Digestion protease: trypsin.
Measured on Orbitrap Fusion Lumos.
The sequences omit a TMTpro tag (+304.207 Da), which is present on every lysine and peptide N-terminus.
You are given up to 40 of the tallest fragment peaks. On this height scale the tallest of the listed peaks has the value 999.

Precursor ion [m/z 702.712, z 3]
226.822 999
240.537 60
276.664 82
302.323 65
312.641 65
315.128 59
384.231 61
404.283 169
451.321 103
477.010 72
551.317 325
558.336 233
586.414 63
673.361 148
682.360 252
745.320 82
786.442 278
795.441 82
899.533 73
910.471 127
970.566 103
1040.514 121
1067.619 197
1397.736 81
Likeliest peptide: VM(ox)MIDEPAILDQAIAR, probability 0.95
Modified residues: oxidation on M2
Formula: C85[13C]7H157N21[15N]2O28S2
Intensity explained: 52%
Cleavages seen: 11 of 15
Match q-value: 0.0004
Residues whose order the peaks leave open: Q12-R16
Assignments: b(2) 551.32, y(7) 786.44, b(3) 682.36, y(5) 558.34, y(10) 1067.62, b(1) 404.28, y(6) 673.36, b(5) 910.47, y(9) 970.57, b(4) 795.44, y(8) 899.53, internal DQA 315.13